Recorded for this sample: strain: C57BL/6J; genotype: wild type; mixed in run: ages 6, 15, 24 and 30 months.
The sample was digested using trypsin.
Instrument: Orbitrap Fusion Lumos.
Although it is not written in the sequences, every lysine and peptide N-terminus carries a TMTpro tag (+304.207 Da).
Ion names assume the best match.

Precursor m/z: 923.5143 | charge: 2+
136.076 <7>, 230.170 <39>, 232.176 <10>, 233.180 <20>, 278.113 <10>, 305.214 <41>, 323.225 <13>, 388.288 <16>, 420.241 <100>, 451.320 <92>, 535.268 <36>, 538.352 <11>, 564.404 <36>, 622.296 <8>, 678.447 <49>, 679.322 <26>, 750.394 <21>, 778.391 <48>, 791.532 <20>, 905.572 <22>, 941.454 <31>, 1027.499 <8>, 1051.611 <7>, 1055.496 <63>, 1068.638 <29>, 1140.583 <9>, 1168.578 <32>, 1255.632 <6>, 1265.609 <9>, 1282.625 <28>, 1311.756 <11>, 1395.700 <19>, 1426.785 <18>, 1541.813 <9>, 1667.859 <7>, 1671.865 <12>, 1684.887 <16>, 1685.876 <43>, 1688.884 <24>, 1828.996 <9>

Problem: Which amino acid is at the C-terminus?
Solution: Lysine, K.

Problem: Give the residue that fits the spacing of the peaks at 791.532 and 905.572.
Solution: The spacing comes out at 114.040. That corresponds to asparagine (N), residue mass 114.043.

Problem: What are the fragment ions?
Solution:
- 136.076: immonium Y
- 278.113: int YN
- 305.214: tag ion
- 420.241: b1
- 451.320: y1
- 535.268: b2
- 564.404: y2
- 622.296: b3
- 678.447: y3
- 679.322: b4
- 750.394: a5
- 778.391: b5
- 791.532: y4
- 905.572: y5
- 941.454: b6
- 1027.499: a7
- 1051.611: y6-NH3
- 1055.496: b7
- 1068.638: y6
- 1140.583: a8
- 1168.578: b8
- 1282.625: b9
- 1311.756: y9
- 1395.700: b10
- 1426.785: y10

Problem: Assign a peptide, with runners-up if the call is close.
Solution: DDSGVYNINLK (near certain, 99%)